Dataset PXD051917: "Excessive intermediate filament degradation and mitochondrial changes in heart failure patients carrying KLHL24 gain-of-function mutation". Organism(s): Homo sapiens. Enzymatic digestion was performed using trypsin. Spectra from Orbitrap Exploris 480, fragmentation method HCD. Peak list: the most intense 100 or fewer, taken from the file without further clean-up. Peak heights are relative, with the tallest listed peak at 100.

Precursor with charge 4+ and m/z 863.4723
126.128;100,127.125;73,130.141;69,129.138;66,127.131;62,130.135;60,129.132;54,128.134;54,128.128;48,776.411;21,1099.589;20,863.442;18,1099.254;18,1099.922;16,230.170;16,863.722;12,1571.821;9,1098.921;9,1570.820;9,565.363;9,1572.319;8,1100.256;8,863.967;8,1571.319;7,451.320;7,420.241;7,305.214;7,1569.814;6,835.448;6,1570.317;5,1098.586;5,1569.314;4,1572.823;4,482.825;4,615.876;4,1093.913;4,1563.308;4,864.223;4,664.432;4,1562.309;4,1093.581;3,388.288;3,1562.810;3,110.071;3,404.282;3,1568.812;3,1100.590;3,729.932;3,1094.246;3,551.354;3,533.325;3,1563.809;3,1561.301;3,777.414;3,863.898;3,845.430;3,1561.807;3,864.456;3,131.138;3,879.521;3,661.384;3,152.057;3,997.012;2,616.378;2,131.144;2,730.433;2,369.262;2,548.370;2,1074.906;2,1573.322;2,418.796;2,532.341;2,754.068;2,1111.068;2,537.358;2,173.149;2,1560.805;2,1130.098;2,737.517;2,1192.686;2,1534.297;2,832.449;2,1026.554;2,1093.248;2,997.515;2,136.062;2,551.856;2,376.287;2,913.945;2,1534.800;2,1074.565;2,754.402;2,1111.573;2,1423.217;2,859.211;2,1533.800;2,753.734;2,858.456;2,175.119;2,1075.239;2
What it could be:
* [TMTpro]-K[TMTpro]VQHELDEAEERADIAESQVNK[TMTpro] (prob. 99%)
PTMs: a TMTpro tag on the N-terminus, a TMTpro tag on K1 and a TMTpro tag on K22
Chemical formula: C129[13C]21H247N35[15N]6O50
Calculated mass: 3449.8572 Da
Mass error: +0.8 ppm
Intensity explained: 68%
Order not shown by the fragments: L6-D7, E8-E10, E11-D14, I15-E17, S18-Q19
Peak assignments: 110.071 [imm H], 126.128 [reporter], 127.125 [reporter], 127.131 [reporter], 128.128 [reporter], 128.134 [reporter], 129.132 [reporter], 129.138 [reporter], 130.135 [reporter], 130.141 [reporter], 131.138 [reporter], 131.144 [reporter], 305.214 [whole tag], 369.262 [b1 2+], 418.796 [b2 2+], 451.320 [y1], 482.825 [b3 2+], 551.354 [b4 2+], 551.856 [b4 2+ isotope], 565.363 [y2], 615.876 [b5 2+], 616.378 [b5 2+ isotope], 664.432 [y3], 729.932 [b7 2+], 730.433 [b7 2+ isotope], 737.517 [b1], 753.734 [b14 3+], 754.068 [b14 3+ isotope], 754.402 [b14 3+ 2nd isotope], 832.449 [y12 2+], 859.211 [p-NH3 4+], 879.521 [y5], 997.012 [y15 2+], 997.515 [y15 2+ isotope], 1111.068 [y17 2+], 1111.573 [y17 2+ isotope], 1130.098 [b14 2+], 1192.686 [y8]